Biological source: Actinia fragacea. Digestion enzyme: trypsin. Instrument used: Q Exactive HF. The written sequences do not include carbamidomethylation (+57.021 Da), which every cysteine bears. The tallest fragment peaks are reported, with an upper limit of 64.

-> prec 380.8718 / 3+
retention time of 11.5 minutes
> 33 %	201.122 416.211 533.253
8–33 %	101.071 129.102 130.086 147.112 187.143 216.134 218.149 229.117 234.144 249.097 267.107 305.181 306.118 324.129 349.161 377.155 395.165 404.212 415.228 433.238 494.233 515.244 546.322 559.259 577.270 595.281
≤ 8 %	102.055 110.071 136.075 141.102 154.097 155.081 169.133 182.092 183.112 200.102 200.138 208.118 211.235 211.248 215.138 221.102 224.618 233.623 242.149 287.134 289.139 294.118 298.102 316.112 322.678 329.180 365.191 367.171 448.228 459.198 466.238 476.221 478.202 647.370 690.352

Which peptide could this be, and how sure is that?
{"EHGAVTLQASK": "99%"}

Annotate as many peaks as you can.
147.112 = y1; 234.144 = y2; 305.181 = y3; 433.238 = y4; 546.322 = y5; 647.370 = y6; 267.107 = b2; 324.129 = b3; 395.165 = b4; 494.233 = b5; 595.281 = b6; 129.102 = y1-H2O; 130.086 = y1-NH3; 216.134 = y2-H2O; 415.228 = y4-H2O; 416.211 = y4-NH3; 208.118 = y4-H2O^2; 249.097 = b2-H2O; 306.118 = b3-H2O; 377.155 = b4-H2O; 476.221 = b5-H2O; 577.270 = b6-H2O; 289.139 = b6-H2O^2; 690.352 = b7-H2O; 102.055 = a1; 367.171 = a4; 466.238 = a5; 183.112 = int(VT-H2O); 187.143 = int(TL-CO); 200.102 = int(QA); 201.122 = int(VT); 215.138 = int(TL); 242.149 = int(LQ); 287.134 = int(QAS); 329.180 = int(GAVT); 365.191 = int(HGAV); 101.071 = imm Q; 110.071 = imm H

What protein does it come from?
Profilin (LOC116295971, A0A6P8HWP0, Actinia tenebrosa), residues 97 to 107.

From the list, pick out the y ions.
y1, y2, y3, y4, y5 and y6.

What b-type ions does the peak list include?
b2, b3, b4, b5 and b6.